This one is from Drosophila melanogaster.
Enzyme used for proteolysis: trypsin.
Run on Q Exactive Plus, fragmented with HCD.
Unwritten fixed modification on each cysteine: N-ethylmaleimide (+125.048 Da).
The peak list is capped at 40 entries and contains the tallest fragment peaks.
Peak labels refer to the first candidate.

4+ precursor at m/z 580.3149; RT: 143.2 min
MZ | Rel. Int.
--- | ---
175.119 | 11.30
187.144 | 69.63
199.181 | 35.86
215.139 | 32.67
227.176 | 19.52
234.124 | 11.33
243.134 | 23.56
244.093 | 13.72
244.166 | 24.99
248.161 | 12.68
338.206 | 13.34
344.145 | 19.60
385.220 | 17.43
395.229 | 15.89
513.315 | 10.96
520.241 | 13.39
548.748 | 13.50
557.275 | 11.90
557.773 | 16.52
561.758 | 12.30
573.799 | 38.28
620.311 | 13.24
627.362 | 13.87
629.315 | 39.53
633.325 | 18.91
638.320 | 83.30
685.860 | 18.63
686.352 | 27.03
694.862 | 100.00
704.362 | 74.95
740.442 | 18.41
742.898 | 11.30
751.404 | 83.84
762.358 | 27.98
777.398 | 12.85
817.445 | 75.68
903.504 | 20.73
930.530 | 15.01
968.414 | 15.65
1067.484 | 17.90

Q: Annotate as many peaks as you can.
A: y2+ (248.161) | y3+ (385.220) | y4+ (513.315) | y5+ (627.362) | y6+ (740.442) | y7+ (903.504) | y9++ (573.799) | y10++ (638.320) | y11++ (694.862) | y12++ (751.404) | b6+ (704.362) | b7+ (817.445) | b8+ (930.530) | y10-H2O++ (629.315) | y11-H2O++ (685.860) | y12-NH3++ (742.898) | b6-H2O+ (686.352) | int IL-CO (199.181) | int EI-CO (215.139) | int IL (227.176) | int EI (243.134) | int EN (244.093) | int KFDE (520.241)

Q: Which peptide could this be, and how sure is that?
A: LAKFDEILIENEYLNKHTK - 0.99

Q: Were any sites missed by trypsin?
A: 2: after K3 and K16.

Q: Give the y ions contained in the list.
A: y2, y3, y4, y5, y6, y7, y9, y10, y11 and y12.